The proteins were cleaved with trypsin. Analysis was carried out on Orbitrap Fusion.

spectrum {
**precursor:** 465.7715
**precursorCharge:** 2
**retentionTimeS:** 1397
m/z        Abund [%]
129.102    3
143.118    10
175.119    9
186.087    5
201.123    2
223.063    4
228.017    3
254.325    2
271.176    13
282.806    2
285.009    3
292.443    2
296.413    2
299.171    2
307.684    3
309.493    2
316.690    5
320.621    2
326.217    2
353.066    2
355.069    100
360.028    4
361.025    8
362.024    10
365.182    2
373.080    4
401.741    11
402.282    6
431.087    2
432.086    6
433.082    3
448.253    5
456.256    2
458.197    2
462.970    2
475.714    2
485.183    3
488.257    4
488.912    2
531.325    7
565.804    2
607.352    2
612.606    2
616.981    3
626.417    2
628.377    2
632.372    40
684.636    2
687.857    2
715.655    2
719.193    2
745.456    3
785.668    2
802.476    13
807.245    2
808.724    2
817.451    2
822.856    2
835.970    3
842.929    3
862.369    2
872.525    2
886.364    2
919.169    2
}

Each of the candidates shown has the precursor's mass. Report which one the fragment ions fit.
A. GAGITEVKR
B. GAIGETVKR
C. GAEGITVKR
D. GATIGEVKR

GAGITEVKR, candidate A.

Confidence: almost certain, 99%
Fragment matches: y1 (175.119), b3 (186.087), a4 (271.176), b4 (299.171), y5-H2O(2+) (307.684), y5(2+) (316.690), y7(2+) (401.741), y3 (402.282), y4 (531.325), y5 (632.372), y6 (745.456), y7 (802.476)